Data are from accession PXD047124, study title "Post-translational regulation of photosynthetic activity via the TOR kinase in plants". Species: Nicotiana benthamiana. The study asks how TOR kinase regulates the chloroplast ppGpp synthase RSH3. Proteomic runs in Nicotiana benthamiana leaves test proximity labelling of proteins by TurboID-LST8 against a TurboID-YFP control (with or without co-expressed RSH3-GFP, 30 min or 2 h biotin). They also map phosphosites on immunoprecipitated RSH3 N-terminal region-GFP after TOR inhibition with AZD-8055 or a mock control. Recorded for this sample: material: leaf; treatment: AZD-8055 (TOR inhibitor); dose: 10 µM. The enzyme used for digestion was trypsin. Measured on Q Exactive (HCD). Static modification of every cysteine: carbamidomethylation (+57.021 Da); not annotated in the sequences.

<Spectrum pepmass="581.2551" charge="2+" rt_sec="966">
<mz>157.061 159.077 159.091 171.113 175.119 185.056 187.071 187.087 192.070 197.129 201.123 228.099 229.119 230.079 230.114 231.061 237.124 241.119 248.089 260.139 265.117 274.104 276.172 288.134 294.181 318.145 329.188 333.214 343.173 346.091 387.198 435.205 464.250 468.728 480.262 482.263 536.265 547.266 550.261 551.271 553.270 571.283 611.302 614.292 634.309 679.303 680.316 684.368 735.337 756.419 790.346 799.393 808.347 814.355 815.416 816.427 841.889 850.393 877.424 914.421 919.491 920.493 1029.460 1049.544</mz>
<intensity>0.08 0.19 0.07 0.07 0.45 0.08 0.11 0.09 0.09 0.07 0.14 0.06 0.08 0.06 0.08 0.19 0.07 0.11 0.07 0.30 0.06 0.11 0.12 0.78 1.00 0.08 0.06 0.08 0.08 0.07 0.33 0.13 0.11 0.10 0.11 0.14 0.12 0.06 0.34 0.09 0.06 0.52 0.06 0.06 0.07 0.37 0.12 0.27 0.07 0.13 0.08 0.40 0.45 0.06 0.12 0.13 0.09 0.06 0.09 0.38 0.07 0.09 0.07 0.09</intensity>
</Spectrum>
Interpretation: GERLDLDDND
Estimated confidence: 0.99
Elemental formula: C45H72N14O22
Calculated monoisotopic mass: 1160.4946 Da
Precursor mass error: +0.9 ppm
Bond coverage: 6 of 9
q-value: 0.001
Observed mass: 1160.496 Da
Residues the ladder does not order: G1-E2, L4-D5, N9-D10
Matched peaks:
248.089 y2
187.071 b2
343.173 b3
571.283 b5
684.368 b6
799.393 b7
914.421 b8
230.079 y2-18
231.061 y2-17
346.091 y3-17
553.270 b5-18
159.077 a2